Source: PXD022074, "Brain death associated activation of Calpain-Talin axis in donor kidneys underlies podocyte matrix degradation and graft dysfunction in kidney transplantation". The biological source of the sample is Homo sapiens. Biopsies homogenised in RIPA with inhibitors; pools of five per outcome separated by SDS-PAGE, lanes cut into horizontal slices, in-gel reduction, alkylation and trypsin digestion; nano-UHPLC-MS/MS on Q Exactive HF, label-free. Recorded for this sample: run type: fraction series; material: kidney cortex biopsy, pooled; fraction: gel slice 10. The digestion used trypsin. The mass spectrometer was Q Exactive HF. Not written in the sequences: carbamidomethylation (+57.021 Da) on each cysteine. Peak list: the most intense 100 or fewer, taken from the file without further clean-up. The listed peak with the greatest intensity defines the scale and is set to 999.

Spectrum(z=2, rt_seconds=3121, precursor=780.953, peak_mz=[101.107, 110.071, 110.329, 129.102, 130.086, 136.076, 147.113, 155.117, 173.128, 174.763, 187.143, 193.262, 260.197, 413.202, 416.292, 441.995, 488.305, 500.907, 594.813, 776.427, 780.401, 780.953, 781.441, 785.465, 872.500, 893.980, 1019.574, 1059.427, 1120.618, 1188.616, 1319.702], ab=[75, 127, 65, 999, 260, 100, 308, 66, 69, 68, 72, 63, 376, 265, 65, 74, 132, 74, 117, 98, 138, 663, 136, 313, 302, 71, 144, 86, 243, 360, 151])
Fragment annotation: y1 (147.113), y2 (260.197), y4 (488.305), y7 (785.465), y8 (872.500), y9 (1019.574), y10 (1120.618), y12 (1319.702), b7 (776.427), b11 (1188.616), b11++ (594.813), y1-H2O (129.102), y1-NH3 (130.086), a1 (101.107), parent++ (780.953), internal PSID (413.202)
Peptide: KLAQTFSPSIDILK
How sure: confident, 99%
Formula: C72H121N17O21
Theoretical neutral mass: 1559.8923 Da
Share of listed intensity explained: 79%
Source protein: Threonine synthase-like 1 (THNSL1, Q8IYQ7)
Location: 555-568
Measured neutral mass: 1559.891 Da
Residues the ladder does not order: K1-L2, A3-Q4, P8-I10